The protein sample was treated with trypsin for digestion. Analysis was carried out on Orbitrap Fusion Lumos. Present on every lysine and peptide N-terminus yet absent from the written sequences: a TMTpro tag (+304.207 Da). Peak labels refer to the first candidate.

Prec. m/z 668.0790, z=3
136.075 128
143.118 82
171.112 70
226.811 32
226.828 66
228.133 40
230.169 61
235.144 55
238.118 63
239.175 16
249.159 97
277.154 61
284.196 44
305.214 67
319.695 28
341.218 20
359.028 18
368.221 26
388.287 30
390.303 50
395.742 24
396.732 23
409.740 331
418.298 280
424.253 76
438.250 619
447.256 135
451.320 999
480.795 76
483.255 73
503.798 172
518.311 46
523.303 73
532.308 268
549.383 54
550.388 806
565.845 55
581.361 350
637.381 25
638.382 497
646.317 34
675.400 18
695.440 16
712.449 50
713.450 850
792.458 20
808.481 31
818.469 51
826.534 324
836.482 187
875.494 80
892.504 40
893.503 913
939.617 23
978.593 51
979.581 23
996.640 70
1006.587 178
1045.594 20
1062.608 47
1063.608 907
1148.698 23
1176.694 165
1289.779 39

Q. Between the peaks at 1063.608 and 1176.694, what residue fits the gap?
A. Observed difference: 113.086. Matching residue: leucine or isoleucine (L/I). Residue mass: 113.084.

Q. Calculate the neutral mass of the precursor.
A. (m/z − 1.00728) × 3 = 2001.215 Da.

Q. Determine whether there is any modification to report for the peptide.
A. The answer is no.

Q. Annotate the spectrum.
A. 136.08 Imm-Y; 143.12 int(GI-CO); 171.11 int(GI); 228.13 int(GIG); 249.16 int(LY-CO); 277.15 int(LY); 284.20 int(IGI); 305.21 intact tag; 341.22 int(GIGI); 390.30 a1; 418.30 b1; 451.32 y1; 550.39 y2; 581.36 b2; 638.38 b3; 695.44 y3-H2O; 713.45 y3; 818.47 b5-H2O; 826.53 y4; 836.48 b5; 875.49 b6-H2O; 893.50 b6; 939.62 y5; 978.59 a7; 996.64 y6; 1006.59 b7; 1045.59 b8-H2O; 1063.61 b8; 1148.70 a9; 1176.69 b9; 1289.78 b10

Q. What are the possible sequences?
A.
1) LYGPTGIGILYVK: firm

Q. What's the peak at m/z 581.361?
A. m/z 581.361 is assigned as b2, that is, the first 2 residues (LY), charge 1+.

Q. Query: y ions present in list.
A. y1, y2, y3, y4, y5 and y6.

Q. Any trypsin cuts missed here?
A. No missed sites.